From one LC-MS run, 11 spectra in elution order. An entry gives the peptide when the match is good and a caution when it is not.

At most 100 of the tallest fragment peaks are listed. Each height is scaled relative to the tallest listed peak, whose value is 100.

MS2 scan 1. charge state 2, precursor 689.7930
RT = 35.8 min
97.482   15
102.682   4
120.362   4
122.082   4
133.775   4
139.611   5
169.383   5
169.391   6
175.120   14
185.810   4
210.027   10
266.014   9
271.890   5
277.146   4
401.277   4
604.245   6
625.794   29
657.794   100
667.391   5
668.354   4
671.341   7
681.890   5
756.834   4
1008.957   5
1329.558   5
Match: unidentified
Measured neutral mass: 1377.571 Da

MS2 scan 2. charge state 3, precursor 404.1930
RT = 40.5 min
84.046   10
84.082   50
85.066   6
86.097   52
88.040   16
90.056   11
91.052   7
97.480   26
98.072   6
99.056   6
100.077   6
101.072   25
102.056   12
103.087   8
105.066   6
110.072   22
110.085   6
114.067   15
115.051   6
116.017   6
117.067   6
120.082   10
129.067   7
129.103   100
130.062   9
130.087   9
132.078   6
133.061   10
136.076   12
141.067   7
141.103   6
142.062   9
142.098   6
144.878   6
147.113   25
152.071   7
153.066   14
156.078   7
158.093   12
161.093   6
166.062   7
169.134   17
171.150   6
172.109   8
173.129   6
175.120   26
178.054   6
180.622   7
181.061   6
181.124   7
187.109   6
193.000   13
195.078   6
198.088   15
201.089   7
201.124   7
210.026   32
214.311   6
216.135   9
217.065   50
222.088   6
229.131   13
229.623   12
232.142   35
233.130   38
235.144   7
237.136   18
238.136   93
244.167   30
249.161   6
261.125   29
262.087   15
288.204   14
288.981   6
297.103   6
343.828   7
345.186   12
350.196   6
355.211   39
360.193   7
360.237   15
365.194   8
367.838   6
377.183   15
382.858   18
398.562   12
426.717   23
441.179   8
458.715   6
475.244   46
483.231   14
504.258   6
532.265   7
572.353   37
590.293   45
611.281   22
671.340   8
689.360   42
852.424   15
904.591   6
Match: M(ox)NPYVDDKGR, probability 0.99
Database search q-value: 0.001
Measured neutral mass: 1209.557 Da
Assigned peaks: 175.120 -> y1 +R | 232.142 -> y2 +G | 360.237 -> y3 +K | 180.622 -> y3(2+) | 238.136 -> y4(2+) +D | 590.293 -> y5 +D | 689.360 -> y6 +V | 345.186 -> y6(2+) | 852.424 -> y7 +Y | 426.717 -> y7(2+) | 475.244 -> y8(2+) +P | 532.265 -> y9(2+) +N | 262.087 -> b2 +M(ox)N | 158.093 -> y1-NH3 | 172.109 -> y3-NH3(2+) | 229.131 -> y4-H2O(2+) | 229.623 -> y4-NH3(2+) | 198.088 -> b2-CH4SO | 382.858 -> p-CH4SO(3+) | 360.193 -> PYV internal | 84.082 -> imm(K-NH3) | 88.040 -> imm(D) | 136.076 -> imm(Y)

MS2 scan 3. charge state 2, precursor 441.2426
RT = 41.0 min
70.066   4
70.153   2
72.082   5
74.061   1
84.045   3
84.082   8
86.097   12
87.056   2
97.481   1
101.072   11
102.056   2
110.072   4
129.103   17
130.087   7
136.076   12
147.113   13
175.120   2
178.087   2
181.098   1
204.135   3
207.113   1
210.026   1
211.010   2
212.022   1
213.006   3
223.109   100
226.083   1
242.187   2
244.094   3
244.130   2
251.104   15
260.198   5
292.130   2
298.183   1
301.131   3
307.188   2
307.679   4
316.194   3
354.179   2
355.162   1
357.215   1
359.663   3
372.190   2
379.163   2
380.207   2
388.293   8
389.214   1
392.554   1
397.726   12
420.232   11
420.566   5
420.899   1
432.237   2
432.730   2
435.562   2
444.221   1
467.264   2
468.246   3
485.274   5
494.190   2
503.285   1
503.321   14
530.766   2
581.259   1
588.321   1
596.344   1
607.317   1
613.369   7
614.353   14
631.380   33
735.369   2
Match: SYQDKLK, probability 0.99
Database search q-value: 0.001
Measured neutral mass: 880.471 Da
Assigned peaks: 147.113 -> y1 +K | 260.198 -> y2 +L | 388.293 -> y3 +K | 503.321 -> y4 +D | 631.380 -> y5 +Q | 316.194 -> y5(2+) | 397.726 -> y6(2+) +Y | 251.104 -> b2 +SY | 379.163 -> b3 +Q | 494.190 -> b4 +D | 735.369 -> b6 +KL | 129.103 -> y1-H2O | 130.087 -> y1-NH3 | 242.187 -> y2-H2O | 613.369 -> y5-H2O | 614.353 -> y5-NH3 | 307.188 -> y5-H2O(2+) | 307.679 -> y5-NH3(2+) | 389.214 -> y6-NH3(2+) | 223.109 -> a2 | 432.237 -> p-H2O(2+) | 432.730 -> p-NH3(2+) | 244.094 -> QD internal | 244.130 -> DK internal | 292.130 -> YQ internal | 357.215 -> DKL internal | 372.190 -> QDK internal | 485.274 -> QDKL internal | 84.045 -> imm(Q-NH3) | 84.082 -> imm(K-NH3) | 86.097 -> imm(L/I) | 101.072 -> imm(Q) | 136.076 -> imm(Y)

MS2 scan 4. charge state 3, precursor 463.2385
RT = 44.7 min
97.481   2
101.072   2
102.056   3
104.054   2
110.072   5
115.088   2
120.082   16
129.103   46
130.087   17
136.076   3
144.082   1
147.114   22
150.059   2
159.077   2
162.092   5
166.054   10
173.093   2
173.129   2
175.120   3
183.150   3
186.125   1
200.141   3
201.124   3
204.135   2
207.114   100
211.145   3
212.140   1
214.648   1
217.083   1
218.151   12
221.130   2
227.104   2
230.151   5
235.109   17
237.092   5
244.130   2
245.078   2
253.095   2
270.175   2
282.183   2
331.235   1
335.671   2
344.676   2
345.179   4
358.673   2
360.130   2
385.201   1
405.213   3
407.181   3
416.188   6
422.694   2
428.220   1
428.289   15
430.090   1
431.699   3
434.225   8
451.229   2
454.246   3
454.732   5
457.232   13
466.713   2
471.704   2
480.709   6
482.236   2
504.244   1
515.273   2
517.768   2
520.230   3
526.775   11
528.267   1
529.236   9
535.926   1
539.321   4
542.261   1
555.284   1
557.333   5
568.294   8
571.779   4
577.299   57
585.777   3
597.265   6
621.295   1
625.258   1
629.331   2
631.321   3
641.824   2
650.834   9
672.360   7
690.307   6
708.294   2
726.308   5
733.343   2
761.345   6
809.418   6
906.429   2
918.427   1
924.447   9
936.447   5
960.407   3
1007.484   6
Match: SFTKDHDEPLAK, probability 0.90
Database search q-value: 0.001
Measured neutral mass: 1386.694 Da
Assigned peaks: 147.114 -> y1 +K | 218.151 -> y2 +A | 331.235 -> y3 +L | 428.289 -> y4 +P | 214.648 -> y4(2+) | 557.333 -> y5 +E | 672.360 -> y6 +D | 809.418 -> y7 +H | 405.213 -> y7(2+) | 924.447 -> y8 +D | 526.775 -> y9(2+) +K | 577.299 -> y10(2+) +T | 385.201 -> y10(3+) | 650.834 -> y11(2+) +F | 434.225 -> y11(3+) | 235.109 -> b2 +SF | 358.673 -> b6(2+) | 416.188 -> b7(2+) +D | 960.407 -> b8 +E | 480.709 -> b8(2+) | 529.236 -> b9(2+) +P | 585.777 -> b10(2+) +L | 621.295 -> b11(2+) +A | 129.103 -> y1-H2O | 130.087 -> y1-NH3 | 200.141 -> y2-H2O | 201.124 -> y2-NH3 | 539.321 -> y5-H2O | 906.429 -> y8-H2O | 517.768 -> y9-H2O(2+) | 568.294 -> y10-H2O(2+) | 641.824 -> y11-H2O(2+) | 407.181 -> b7-H2O(2+) | 471.704 -> b8-H2O(2+) | 520.230 -> b9-H2O(2+) | 207.114 -> a2 | 457.232 -> p-H2O(3+) | 183.150 -> PL-CO internal | 211.145 -> PL internal | 212.140 -> TK-H2O internal | 217.083 -> DE-CO internal | 227.104 -> EP internal | 230.151 -> TK internal | 244.130 -> KD internal | 245.078 -> DE internal | 253.095 -> DH internal | 282.183 -> PLA internal | 345.179 -> TKD internal | 482.236 -> TKDH internal | 102.056 -> imm(E) | 110.072 -> imm(H) | 120.082 -> imm(F)

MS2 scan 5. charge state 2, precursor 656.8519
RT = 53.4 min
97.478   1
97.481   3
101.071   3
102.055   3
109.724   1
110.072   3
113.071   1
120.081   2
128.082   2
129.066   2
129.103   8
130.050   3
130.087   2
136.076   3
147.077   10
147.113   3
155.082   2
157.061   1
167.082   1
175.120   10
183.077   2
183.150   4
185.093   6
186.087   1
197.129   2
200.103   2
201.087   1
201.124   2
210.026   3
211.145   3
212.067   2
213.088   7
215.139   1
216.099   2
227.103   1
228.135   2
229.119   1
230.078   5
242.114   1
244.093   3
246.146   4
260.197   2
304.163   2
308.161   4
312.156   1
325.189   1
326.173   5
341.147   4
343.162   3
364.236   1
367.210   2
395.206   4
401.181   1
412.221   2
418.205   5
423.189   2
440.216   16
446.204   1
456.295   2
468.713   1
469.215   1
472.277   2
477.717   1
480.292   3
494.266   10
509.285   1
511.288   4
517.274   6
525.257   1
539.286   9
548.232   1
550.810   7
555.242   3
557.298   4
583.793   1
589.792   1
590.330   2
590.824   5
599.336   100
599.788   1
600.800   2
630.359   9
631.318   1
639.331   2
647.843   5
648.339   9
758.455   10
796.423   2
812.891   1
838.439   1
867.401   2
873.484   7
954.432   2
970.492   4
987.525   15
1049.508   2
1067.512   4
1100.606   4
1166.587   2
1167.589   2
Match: DPLNDKLVNER, probability 0.99
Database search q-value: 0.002
Measured neutral mass: 1311.689 Da
Assigned peaks: 175.120 -> y1 +R | 304.163 -> y2 +E | 418.205 -> y3 +N | 517.274 -> y4 +V | 630.359 -> y5 +L | 758.455 -> y6 +K | 873.484 -> y7 +D | 987.525 -> y8 +N | 494.266 -> y8(2+) | 1100.606 -> y9 +L | 550.810 -> y9(2+) | 599.336 -> y10(2+) +P | 213.088 -> b2 +DP | 326.173 -> b3 +L | 440.216 -> b4 +N | 555.242 -> b5 +D | 796.423 -> b7 +KL | 401.181 -> y3-NH3 | 970.492 -> y8-NH3 | 590.330 -> y10-H2O(2+) | 590.824 -> y10-NH3(2+) | 308.161 -> b3-H2O | 423.189 -> b4-NH3 | 185.093 -> a2 | 412.221 -> a4 | 647.843 -> p-H2O(2+) | 648.339 -> p-NH3(2+) | 183.150 -> PL-CO internal | 211.145 -> PL internal | 216.099 -> NE-CO internal | 228.135 -> LN internal | 230.078 -> ND internal | 244.093 -> NE internal | 325.189 -> PLN internal | 343.162 -> LND internal | 102.055 -> imm(E)

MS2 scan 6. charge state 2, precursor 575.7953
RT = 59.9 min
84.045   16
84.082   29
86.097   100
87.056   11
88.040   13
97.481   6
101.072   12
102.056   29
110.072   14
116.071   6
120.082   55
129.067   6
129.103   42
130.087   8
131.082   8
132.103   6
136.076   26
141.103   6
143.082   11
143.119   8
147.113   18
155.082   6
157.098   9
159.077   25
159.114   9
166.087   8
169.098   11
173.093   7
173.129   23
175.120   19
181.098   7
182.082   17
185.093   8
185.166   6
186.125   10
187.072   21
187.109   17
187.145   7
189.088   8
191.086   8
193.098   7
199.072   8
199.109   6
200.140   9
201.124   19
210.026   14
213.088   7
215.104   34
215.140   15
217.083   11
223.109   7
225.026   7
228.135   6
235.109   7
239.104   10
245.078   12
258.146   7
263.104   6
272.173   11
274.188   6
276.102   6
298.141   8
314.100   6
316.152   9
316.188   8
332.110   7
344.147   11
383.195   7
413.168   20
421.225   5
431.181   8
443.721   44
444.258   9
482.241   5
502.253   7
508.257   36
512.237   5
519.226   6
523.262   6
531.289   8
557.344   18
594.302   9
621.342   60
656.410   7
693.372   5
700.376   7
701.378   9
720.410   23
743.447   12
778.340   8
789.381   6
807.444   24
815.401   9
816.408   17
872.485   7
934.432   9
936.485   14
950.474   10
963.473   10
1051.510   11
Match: VDESVLSM(ox)VR, probability 0.99
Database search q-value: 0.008
Measured neutral mass: 1149.576 Da
Assigned peaks: 175.120 -> y1 +R | 274.188 -> y2 +V | 421.225 -> y3 +M(ox) | 508.257 -> y4 +S | 621.342 -> y5 +L | 720.410 -> y6 +V | 807.444 -> y7 +S | 936.485 -> y8 +E | 1051.510 -> y9 +D | 215.104 -> b2 +VD | 344.147 -> b3 +E | 431.181 -> b4 +S | 444.258 -> y4-CH4SO | 557.344 -> y5-CH4SO | 656.410 -> y6-CH4SO | 743.447 -> y7-CH4SO | 872.485 -> y8-CH4SO | 413.168 -> b4-H2O | 512.237 -> b5-H2O | 187.109 -> a2 | 316.152 -> a3 | 314.100 -> DES-H2O internal | 332.110 -> DES internal | 84.045 -> imm(E-H2O) | 86.097 -> imm(L/I) | 88.040 -> imm(D) | 102.056 -> imm(E)

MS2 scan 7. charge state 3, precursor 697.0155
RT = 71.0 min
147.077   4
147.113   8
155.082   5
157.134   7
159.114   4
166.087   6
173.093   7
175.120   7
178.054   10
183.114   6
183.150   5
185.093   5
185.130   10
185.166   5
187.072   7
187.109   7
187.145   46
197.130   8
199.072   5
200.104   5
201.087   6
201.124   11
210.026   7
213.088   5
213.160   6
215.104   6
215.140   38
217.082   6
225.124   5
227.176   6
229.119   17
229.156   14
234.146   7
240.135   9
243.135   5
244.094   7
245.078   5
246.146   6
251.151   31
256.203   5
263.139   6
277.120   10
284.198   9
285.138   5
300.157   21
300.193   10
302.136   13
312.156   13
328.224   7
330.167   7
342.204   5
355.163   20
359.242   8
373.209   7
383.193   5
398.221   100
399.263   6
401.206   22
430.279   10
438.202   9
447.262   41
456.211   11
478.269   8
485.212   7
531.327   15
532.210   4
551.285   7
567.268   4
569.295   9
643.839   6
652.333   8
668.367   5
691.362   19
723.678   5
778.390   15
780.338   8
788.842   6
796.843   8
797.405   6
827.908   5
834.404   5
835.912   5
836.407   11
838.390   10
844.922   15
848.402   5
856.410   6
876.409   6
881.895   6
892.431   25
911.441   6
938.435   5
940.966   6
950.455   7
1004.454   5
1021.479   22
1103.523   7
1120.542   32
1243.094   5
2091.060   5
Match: unassigned
Measured neutral mass: 2088.025 Da

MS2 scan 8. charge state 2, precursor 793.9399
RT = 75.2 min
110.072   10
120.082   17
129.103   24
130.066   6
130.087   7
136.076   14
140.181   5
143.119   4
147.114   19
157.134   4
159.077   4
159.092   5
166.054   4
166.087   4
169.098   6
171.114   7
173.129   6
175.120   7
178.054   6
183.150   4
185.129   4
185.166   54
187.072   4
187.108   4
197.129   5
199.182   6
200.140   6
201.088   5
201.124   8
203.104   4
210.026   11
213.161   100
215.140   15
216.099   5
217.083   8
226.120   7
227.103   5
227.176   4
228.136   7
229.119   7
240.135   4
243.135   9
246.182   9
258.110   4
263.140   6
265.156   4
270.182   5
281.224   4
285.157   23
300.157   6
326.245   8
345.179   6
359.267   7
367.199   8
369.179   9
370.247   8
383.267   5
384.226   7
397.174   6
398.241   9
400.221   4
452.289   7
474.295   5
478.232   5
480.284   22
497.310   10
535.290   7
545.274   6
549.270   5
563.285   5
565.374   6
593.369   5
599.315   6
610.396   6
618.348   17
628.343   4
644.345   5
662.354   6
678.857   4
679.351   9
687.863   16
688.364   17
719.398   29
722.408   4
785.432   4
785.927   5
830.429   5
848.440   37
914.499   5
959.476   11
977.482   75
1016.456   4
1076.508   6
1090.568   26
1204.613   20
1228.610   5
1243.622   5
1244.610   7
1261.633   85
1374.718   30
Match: VLIGNLEETGSDLVK, probability 0.99
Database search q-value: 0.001
Measured neutral mass: 1585.865 Da
Assigned peaks: 147.114 -> y1 +K | 246.182 -> y2 +V | 359.267 -> y3 +L | 474.295 -> y4 +D | 618.348 -> y6 +GS | 719.398 -> y7 +T | 848.440 -> y8 +E | 977.482 -> y9 +E | 1090.568 -> y10 +L | 1204.613 -> y11 +N | 1261.633 -> y12 +G | 1374.718 -> y13 +I | 687.863 -> y13(2+) | 213.161 -> b2 +VL | 326.245 -> b3 +I | 383.267 -> b4 +G | 497.310 -> b5 +N | 610.396 -> b6 +L | 1228.610 -> b12 | 129.103 -> y1-H2O | 130.087 -> y1-NH3 | 830.429 -> y8-H2O | 959.476 -> y9-H2O | 1243.622 -> y12-H2O | 1244.610 -> y12-NH3 | 678.857 -> y13-H2O(2+) | 679.351 -> y13-NH3(2+) | 480.284 -> b5-NH3 | 593.369 -> b6-NH3 | 722.408 -> b7-NH3 | 185.166 -> a2 | 785.432 -> p-NH3(2+) | 143.119 -> IG-CO internal | 159.077 -> TG internal | 171.114 -> IG internal | 199.182 -> LI-CO internal | 200.140 -> NL-CO internal | 201.124 -> DL-CO internal | 215.140 -> LE-CO internal | 227.176 -> LI internal | 228.136 -> NL internal | 229.119 -> DL internal | 243.135 -> LE internal | 285.157 -> IGN internal | 398.241 -> LIGN internal | 688.364 -> y13(2+) isotope | 785.927 -> p-NH3(2+) isotope

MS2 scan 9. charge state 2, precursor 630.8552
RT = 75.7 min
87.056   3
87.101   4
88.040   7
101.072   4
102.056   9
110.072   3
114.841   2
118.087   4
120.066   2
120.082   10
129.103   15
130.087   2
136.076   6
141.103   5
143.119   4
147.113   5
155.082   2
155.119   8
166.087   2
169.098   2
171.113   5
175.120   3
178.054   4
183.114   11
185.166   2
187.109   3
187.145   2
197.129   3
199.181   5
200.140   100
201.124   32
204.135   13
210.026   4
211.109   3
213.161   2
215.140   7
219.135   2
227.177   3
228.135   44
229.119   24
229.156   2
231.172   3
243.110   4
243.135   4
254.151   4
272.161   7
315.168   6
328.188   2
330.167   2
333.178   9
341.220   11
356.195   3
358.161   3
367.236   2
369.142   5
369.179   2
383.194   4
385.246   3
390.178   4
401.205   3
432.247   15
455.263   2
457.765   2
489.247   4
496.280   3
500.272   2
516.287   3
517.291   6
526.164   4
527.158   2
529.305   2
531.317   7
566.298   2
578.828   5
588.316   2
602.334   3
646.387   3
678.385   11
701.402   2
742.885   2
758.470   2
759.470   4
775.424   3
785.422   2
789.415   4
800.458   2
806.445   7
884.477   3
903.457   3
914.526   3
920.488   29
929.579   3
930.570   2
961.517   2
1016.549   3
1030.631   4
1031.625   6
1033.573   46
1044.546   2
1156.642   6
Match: NILNQFVVEGK, probability 0.99
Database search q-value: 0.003
Measured neutral mass: 1259.696 Da
Assigned peaks: 147.113 -> y1 +K | 204.135 -> y2 +G | 333.178 -> y3 +E | 432.247 -> y4 +V | 531.317 -> y5 +V | 678.385 -> y6 +F | 806.445 -> y7 +Q | 920.488 -> y8 +N | 1033.573 -> y9 +L | 517.291 -> y9(2+) | 228.135 -> b2 +NI | 341.220 -> b3 +L | 455.263 -> b4 +N | 129.103 -> y1-H2O | 130.087 -> y1-NH3 | 187.109 -> y2-NH3 | 315.168 -> y3-H2O | 789.415 -> y7-NH3 | 903.457 -> y8-NH3 | 1016.549 -> y9-NH3 | 211.109 -> b2-NH3 | 566.298 -> b5-NH3 | 87.056 -> a1 | 200.140 -> a2 | 199.181 -> IL-CO internal | 201.124 -> VE-CO internal | 227.177 -> IL internal | 229.119 -> VE internal | 243.110 -> NQ internal | 328.188 -> VVE internal | 356.195 -> LNQ internal | 390.178 -> NQF internal | 489.247 -> NQFV internal | 101.072 -> imm(Q) | 102.056 -> imm(E) | 120.082 -> imm(F)

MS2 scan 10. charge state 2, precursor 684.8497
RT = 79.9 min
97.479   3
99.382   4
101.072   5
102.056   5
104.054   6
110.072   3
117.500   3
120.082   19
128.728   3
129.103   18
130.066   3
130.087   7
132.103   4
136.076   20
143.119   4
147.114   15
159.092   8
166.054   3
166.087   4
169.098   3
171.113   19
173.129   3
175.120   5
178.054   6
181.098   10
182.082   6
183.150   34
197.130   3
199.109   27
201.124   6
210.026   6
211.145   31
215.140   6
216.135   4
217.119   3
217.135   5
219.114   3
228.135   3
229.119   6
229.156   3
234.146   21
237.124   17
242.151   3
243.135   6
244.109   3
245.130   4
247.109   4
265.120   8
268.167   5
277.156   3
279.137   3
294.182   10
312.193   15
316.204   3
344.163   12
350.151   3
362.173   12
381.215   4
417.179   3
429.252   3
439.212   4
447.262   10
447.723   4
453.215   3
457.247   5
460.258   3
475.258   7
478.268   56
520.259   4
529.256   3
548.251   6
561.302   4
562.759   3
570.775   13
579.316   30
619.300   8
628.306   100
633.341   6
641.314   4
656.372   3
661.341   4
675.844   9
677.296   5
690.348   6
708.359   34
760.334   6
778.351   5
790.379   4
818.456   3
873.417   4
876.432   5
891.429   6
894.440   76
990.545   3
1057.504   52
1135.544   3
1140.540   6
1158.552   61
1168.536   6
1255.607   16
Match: LPTYWETPFSK, probability 0.99
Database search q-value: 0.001
Measured neutral mass: 1367.685 Da
Assigned peaks: 147.114 -> y1 +K | 234.146 -> y2 +S | 381.215 -> y3 +F | 478.268 -> y4 +P | 579.316 -> y5 +T | 708.359 -> y6 +E | 894.440 -> y7 +W | 447.723 -> y7(2+) | 1057.504 -> y8 +Y | 529.256 -> y8(2+) | 1158.552 -> y9 +T | 1255.607 -> y10 +P | 628.306 -> y10(2+) | 211.145 -> b2 +LP | 312.193 -> b3 +T | 475.258 -> b4 +Y | 661.341 -> b5 +W | 790.379 -> b6 +E | 891.429 -> b7 +T | 1135.544 -> b9 +PF | 129.103 -> y1-H2O | 130.087 -> y1-NH3 | 216.135 -> y2-H2O | 217.119 -> y2-NH3 | 460.258 -> y4-H2O | 561.302 -> y5-H2O | 690.348 -> y6-H2O | 876.432 -> y7-H2O | 439.212 -> y7-NH3(2+) | 1140.540 -> y9-H2O | 570.775 -> y9-H2O(2+) | 619.300 -> y10-H2O(2+) | 294.182 -> b3-H2O | 457.247 -> b4-H2O | 873.417 -> b7-H2O | 183.150 -> a2 | 447.262 -> a4 | 633.341 -> a5 | 675.844 -> p-H2O(2+) | 171.113 -> PT-CO internal | 181.098 -> PT-H2O internal | 199.109 -> PT internal | 217.135 -> PF-CO internal | 237.124 -> TY-CO internal | 245.130 -> PF internal | 247.109 -> TY-H2O internal | 265.120 -> TY internal | 344.163 -> PTY-H2O internal | 350.151 -> YW internal | 362.173 -> PTY internal | 417.179 -> WET internal | 548.251 -> PTYW internal | 677.296 -> PTYWE internal | 102.056 -> imm(E) | 120.082 -> imm(F) | 136.076 -> imm(Y) | 159.092 -> imm(W)

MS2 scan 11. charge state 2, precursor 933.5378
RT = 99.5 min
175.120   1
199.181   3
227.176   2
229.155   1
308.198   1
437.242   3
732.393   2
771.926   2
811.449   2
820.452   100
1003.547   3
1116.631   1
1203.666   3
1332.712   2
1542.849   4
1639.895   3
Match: none found
Measured neutral mass: 1865.061 Da

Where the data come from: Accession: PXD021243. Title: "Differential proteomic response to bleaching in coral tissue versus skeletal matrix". Sample conditions: organism: Montipora capitata; material: skeletal matrix; treatment: non-bleached. Enzyme: trypsin. Data were collected with HCD fragmentation on Q Exactive.